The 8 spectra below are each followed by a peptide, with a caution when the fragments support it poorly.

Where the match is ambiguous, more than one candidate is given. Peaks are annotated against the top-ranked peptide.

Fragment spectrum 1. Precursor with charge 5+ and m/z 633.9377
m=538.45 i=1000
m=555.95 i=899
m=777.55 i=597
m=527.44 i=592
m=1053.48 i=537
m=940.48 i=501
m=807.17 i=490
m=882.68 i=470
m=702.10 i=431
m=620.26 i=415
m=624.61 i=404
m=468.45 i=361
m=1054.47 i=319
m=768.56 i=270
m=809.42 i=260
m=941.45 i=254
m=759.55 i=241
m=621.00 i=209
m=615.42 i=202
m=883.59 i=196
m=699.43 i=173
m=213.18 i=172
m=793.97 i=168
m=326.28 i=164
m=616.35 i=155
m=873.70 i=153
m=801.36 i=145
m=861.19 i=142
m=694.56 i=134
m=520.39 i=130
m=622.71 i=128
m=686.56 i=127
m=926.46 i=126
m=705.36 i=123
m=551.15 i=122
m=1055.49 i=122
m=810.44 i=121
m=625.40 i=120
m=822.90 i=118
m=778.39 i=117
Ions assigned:
- 1053.48: y(9)
- 527.44: y(9)^2
- 555.95: y(10)^2 +G
- 620.26: y(11)^2 +E
- 702.10: y(12)^2 +Y
- 807.17: y(14)^2 +PI
- 793.97: y(22)^3
- 822.90: y(23)^3 +S
- 861.19: y(24)^3 +D
- 777.55: b(16)^2
- 882.68: b(18)^2 +PI
- 768.56: b(16)-18^2
- 1054.47: y(9) 13C
Putative IDs: {"TTGIVLDSGDGVTHTVPIYEGYALPHAILR": "80%", "TTGIVLDSGDGVTHTVPIYEGYALPHAIIR": "10%"}
I/L variants: identical fragment masses.

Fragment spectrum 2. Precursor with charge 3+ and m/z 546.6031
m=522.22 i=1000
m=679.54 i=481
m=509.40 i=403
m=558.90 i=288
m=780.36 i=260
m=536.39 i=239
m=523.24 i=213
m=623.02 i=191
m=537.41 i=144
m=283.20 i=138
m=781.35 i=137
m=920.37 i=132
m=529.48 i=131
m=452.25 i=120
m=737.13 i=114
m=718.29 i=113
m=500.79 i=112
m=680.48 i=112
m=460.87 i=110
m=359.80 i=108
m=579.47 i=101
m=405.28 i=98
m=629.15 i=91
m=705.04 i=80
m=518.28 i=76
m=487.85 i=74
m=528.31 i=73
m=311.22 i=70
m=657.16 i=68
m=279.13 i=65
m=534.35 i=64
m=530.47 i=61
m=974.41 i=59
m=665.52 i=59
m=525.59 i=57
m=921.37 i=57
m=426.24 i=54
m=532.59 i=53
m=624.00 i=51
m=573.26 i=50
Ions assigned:
- 522.22: y(4)
- 311.22: y(5)^2 +V
- 718.29: y(6) +P
- 359.80: y(6)^2
- 920.37: b(8)
- 460.87: b(8)^2
- 509.40: b(9)^2 +P
- 558.90: b(10)^2 +V
- 523.24: y(4) 13C
- 921.37: b(8) 13C
Putative IDs: {"FGGLHFFNPVPM(ox)MK": "50%", "FGGLHFFNPVPMM(ox)K": "40%"}
The peaks do not settle the modification site.

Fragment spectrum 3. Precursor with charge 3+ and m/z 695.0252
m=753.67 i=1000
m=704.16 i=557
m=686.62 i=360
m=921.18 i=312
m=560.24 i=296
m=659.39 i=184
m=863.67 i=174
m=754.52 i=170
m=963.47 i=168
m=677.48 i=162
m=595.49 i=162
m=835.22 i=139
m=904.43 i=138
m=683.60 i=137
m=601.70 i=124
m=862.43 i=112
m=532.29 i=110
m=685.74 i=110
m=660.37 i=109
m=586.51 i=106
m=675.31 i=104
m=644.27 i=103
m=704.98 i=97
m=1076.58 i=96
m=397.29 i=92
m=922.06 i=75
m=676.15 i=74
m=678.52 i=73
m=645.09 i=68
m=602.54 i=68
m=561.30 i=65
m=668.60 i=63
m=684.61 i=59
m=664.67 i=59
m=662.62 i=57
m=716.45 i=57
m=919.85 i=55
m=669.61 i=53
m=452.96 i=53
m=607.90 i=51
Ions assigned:
- 904.43: y(7)
- 452.96: y(7)^2
- 601.70: y(10)^2 +ANL
- 704.16: y(12)^2 +GF
- 753.67: y(13)^2 +V
- 835.22: y(14)^2 +Y
- 863.67: y(15)^2 +G
- 921.18: y(16)^2 +D
- 677.48: b(6)
- 397.29: b(4)-18
- 560.24: b(5)-18
- 659.39: b(6)-18
- 716.45: b(7)-18
- 675.31: y(11)^2 or y(5)-18
- 561.30: b(5)-18 13C
- 678.52: b(6) 13C
Putative IDs: {"ELDGYVGFANLPNQVYRK": "90%"}
Mods: none
Theoretical neutral mass: 2082.0534 Da
Mass error: +0.2 ppm
Explained intensity: 58%
Bonds covered: 7 of 17

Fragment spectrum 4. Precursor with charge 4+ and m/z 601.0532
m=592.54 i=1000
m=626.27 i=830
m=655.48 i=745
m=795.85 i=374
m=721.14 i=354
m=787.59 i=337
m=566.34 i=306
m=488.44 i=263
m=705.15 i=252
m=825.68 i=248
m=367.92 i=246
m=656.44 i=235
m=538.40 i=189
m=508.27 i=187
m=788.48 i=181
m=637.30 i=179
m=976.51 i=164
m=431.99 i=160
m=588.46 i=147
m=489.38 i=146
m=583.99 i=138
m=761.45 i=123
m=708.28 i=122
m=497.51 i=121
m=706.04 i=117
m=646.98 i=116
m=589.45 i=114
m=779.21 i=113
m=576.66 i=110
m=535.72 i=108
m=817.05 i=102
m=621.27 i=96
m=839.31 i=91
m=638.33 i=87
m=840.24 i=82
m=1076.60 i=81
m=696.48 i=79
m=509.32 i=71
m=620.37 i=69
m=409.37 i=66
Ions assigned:
- 409.37: y(3) +YAR
- 637.30: y(5) +NN
- 708.28: y(6) +A
- 779.21: y(7) +A
- 576.66: y(10)^2 +KED
- 655.48: y(12)^2 +TG
- 705.15: y(13)^2 +V
- 825.68: y(15)^2 +QL
- 721.14: y(19)^3
- 976.51: b(8)-17
- 588.46: b(10)-18^2
- 508.27: b(4)-18 or y(14)^3
- 626.27: y(17)^3 or b(11)^2
- 761.45: y(14)^2 or y(7)-18
- 638.33: y(5) 13C
Putative IDs: {"QLFHPEQLVTGKEDAANNYAR": "99%"}
Mods: none
Theoretical neutral mass: 2400.1822 Da
Mass error: +0.6 ppm
Explained intensity: 44%
Bonds covered: 9 of 20

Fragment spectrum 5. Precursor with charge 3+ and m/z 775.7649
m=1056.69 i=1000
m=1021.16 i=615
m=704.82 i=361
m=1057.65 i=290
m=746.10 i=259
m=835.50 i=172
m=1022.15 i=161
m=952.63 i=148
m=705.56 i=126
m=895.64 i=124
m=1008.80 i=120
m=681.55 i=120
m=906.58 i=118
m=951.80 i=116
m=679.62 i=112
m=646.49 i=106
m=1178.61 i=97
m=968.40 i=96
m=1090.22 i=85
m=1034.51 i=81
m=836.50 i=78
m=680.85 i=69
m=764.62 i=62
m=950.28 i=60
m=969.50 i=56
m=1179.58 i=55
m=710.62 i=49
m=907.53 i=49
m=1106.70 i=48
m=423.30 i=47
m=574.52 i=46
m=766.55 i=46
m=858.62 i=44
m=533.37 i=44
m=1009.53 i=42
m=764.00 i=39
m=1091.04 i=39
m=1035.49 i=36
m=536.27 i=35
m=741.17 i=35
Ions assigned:
- 423.30: y(3) +LYK
- 536.27: y(4) +L
- 764.62: y(6) +DI
- 835.50: y(7) +A
- 906.58: y(8) +A
- 1034.51: y(9) +Q
- 574.52: y(10)^2 +L
- 679.62: y(12)^2 +PI
- 968.40: b(9)
- 533.37: b(10)^2 +P
- 1178.61: b(11) +I
- 646.49: b(12)^2 +L
- 710.62: b(13)^2 +Q
- 746.10: b(14)^2 +A
- 895.64: b(17)^2 +ADI
- 1008.80: b(19)^2 +LL
- 1090.22: b(20)^2 +Y
- 836.50: y(7) 13C
- 907.53: y(8) 13C
- 969.50: b(9) 13C
- 1035.49: y(9) 13C
- 1179.58: b(11) 13C
Putative IDs: {"SPSVGLYTYPILQAADILLYK": "90%"}
Mods: none
Theoretical neutral mass: 2324.2668 Da
Mass error: +2.6 ppm
Explained intensity: 36%
Bonds covered: 11 of 20

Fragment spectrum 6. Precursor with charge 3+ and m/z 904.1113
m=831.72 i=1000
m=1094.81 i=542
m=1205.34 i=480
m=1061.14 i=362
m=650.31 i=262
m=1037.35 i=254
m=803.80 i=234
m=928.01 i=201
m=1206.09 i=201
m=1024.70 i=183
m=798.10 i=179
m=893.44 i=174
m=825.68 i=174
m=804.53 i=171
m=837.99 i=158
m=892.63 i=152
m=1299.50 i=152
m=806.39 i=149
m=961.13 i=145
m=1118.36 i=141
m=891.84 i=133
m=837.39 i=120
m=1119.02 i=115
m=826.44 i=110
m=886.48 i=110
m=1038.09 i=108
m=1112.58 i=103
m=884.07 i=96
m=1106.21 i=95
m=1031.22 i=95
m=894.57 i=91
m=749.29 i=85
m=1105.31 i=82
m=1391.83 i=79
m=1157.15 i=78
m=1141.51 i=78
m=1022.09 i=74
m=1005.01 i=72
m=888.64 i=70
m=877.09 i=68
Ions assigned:
- 749.29: y(6)
- 806.39: y(7) +G
- 893.44: y(8) +S
- 1141.51: y(10) +TM(ox)
- 1024.70: y(19)^2
- 1106.21: y(20)^2 +Y
- 1205.34: y(22)^2 +PT
- 803.80: y(22)^3
- 1031.22: b(20)^2
- 1022.09: b(20)-18^2
- 650.31: y(5) or y(12)^2
- 1299.50: y(12) or y(24)^2
- 894.57: y(8) 13C
Putative IDs: {"LSTPTYGDLNHLVSATM(ox)SGVTTC(cam)LR": "90%"}
Mods: oxidation on M17 and carbamidomethylation on C23
Theoretical neutral mass: 2709.3102 Da
Mass error: +0.7 ppm
Explained intensity: 30%
Bonds covered: 8 of 24

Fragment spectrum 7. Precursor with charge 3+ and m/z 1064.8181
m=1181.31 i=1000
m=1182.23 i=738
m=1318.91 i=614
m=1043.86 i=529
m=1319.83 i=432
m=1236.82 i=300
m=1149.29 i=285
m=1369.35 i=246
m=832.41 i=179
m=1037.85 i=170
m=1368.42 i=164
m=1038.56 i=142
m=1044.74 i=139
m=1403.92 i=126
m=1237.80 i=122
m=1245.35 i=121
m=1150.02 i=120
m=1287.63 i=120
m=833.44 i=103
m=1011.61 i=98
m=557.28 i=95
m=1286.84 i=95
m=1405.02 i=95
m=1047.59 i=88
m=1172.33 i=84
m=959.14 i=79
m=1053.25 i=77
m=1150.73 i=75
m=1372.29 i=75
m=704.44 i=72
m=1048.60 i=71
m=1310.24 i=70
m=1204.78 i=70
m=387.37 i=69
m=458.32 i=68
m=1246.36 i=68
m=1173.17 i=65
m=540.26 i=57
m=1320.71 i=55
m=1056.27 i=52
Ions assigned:
- 959.14: y(17)^2
- 1181.31: y(21)^2
- 1245.35: y(22)^2 +Q
- 1318.91: y(23)^2 +F
- 1368.42: y(24)^2 +V
- 1403.92: y(25)^2 +A
- 1011.61: y(27)^3 +PE
- 387.37: b(3) +C(cam)PE
- 458.32: b(4) +A
- 557.28: b(5) +V
- 704.44: b(6) +F
- 832.41: b(7) +Q
- 833.44: b(7) 13C
Putative IDs: {"C(cam)PEAVFQPSFLGM(ox)ESSGIHETTYNSIM(ox)K": "60%"}

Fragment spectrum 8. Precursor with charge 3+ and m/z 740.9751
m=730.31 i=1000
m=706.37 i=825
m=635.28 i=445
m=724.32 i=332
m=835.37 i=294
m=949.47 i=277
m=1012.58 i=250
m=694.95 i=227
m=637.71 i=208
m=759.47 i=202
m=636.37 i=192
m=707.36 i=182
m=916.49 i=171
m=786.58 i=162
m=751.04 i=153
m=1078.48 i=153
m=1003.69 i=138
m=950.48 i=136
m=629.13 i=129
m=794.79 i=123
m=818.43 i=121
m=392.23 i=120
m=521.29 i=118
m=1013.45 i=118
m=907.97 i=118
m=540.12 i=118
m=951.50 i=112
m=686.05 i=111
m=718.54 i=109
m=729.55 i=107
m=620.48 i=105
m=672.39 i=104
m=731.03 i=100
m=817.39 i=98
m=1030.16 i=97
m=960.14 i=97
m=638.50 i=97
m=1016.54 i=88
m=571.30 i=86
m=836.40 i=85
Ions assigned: none
Putative IDs: unidentified

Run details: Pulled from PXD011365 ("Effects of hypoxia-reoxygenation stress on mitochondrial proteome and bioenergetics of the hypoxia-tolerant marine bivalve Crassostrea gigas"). Source organism: Magallana gigas. Enzyme used for proteolysis: trypsin. MS2 resolution: low (0.5 m/z tolerance).